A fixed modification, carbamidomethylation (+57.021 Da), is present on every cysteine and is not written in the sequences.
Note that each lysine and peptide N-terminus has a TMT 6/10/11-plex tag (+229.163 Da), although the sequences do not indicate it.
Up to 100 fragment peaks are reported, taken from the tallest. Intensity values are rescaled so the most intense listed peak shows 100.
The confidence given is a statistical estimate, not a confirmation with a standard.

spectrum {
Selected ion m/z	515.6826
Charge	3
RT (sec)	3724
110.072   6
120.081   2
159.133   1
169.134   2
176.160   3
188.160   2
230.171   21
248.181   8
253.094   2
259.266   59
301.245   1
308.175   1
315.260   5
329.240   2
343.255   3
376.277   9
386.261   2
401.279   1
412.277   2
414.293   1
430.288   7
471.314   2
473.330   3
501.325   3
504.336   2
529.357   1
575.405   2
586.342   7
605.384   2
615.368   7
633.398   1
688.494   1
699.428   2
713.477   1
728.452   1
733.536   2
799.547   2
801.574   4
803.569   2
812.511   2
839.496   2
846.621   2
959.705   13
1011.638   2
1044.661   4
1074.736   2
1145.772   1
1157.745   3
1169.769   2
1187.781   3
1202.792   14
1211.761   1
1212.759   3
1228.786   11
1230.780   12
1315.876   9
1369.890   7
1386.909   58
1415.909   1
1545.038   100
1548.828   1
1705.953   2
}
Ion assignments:
376.277	y1
733.536	y2
846.621	y3
959.705	y4
1074.736	y5
1145.772	y6
1202.792	y7
343.255	b1
471.314	b3
586.342	b4
699.428	b5
812.511	b6
1169.769	b7
529.357	y5-NH3 2+
315.260	a1
1545.038	p
230.171	cleaved tag
First choice: IGADLLKK (prob. 99%)
Modified residues: only the fixed ones
Theoretical neutral mass: 1544.0270 Da
Intensity explained: 43%
Bond coverage: 7 of 7
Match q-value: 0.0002
Organism: Bacillus subtilis
Residues whose order the peaks leave open: none

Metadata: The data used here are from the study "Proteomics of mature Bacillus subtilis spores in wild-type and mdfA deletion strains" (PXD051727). Organism of origin: Bacillus subtilis PY79. Conditions of this sample: strain: PY79; material: mature spores; extract: high pH reversed-phase peptide fraction; fraction: 7. The digestion used trypsin. Measurements were performed with Orbitrap Fusion as the instrument.